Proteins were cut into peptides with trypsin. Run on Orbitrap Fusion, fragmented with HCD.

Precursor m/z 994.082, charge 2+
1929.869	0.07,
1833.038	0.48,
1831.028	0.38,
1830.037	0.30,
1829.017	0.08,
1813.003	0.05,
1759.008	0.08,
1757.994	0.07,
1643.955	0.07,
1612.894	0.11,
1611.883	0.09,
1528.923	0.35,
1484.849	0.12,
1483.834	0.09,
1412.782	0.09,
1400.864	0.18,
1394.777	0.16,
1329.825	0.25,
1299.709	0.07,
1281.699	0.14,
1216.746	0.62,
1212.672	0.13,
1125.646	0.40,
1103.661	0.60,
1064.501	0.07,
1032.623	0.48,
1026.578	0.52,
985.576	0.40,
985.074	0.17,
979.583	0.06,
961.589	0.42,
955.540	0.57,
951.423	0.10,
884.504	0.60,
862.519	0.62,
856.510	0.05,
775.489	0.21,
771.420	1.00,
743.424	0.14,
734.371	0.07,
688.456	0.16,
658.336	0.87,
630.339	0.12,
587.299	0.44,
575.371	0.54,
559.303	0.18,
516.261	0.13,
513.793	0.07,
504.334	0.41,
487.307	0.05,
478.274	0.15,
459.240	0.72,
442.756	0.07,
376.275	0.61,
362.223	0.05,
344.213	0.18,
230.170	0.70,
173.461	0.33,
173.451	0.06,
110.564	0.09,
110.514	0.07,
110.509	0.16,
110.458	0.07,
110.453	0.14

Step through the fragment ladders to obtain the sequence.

The neutral mass calculated from the precursor m/z 994.082 and charge 2+ is 1986.149 Da.

For the y series, read from the C-terminus and start from water plus a proton (19.018):
y1 376.275: +357.257 = K(+229.16)
y2 504.334: +128.059 = Q
y3 575.371: +71.037 = A
y4 688.456: +113.085 = L/I
y5 775.489: +87.033 = S
y6 862.519: +87.030 = S
y7 961.589: +99.070 = V
y8 1032.623: +71.034 = A
y9 1103.661: +71.038 = A
y10 1216.746: +113.085 = L/I
y11 1329.825: +113.079 = L/I
y12 1400.864: +71.039 = A
y ion 1528.923: +128.059 = a gap (could be Q, or A + G, in either order)
y ion 1643.955: +115.032 = D
Last y ion to MH+: 343.20 = N with the terminal +229.16

The b ions, taken from the N-terminus, build up from a proton (1.007):
b1 344.213: +343.206 = N with the terminal +229.16
b2 459.240: +115.027 = D
b3 516.261: +57.021 = G
b4 587.299: +71.038 = A
b5 658.336: +71.037 = A
b6 771.420: +113.084 = L/I
b7 884.504: +113.084 = L/I
b8 955.540: +71.036 = A
b9 1026.578: +71.038 = A
b10 1125.646: +99.068 = V
b11 1212.672: +87.026 = S
b12 1299.709: +87.037 = S
b13 1412.782: +113.073 = L/I
b14 1483.834: +71.052 = A
b15 1611.883: +128.049 = Q
Last b ion to MH+ minus water: 357.26 = K(+229.16)

(+229.16)-NDGAAILAAVSSIAQK(+229.16) matches; calculated mass 1986.152 Da. The masses do not tell L from I, so that choice is not read from the ladders.

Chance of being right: 99%
What each peak is: {"tag ion": 230.17, "b(1)+": 344.21, "y(1)+": 376.28, "b(2)+": 459.24, "y(2)-NH3+": 487.31, "y(2)+": 504.33, "b(3)+": 516.26, "a(4)+": 559.30, "y(3)+": 575.37, "b(4)+": 587.30, "a(5)+": 630.34, "b(5)+": 658.34, "y(4)+": 688.46, "a(6)+": 743.42, "b(6)+": 771.42, "y(5)+": 775.49, "a(7)+": 856.51, "y(6)+": 862.52, "b(7)+": 884.50, "b(8)+": 955.54, "y(7)+": 961.59, "prec-H2O++": 985.07, "prec-NH3++": 985.58, "b(9)+": 1026.58, "y(8)+": 1032.62, "y(9)+": 1103.66, "b(10)+": 1125.65, "b(11)+": 1212.67, "y(10)+": 1216.75, "b(12)-H2O+": 1281.70, "b(12)+": 1299.71, "y(11)+": 1329.83, "b(13)-H2O+": 1394.78, "y(12)+": 1400.86, "b(13)+": 1412.78, "b(14)+": 1483.83, "b(14)+ M+1": 1484.85, "y(14)+": 1528.92, "b(15)+": 1611.88, "b(15)+ M+1": 1612.89, "y(15)+": 1643.96}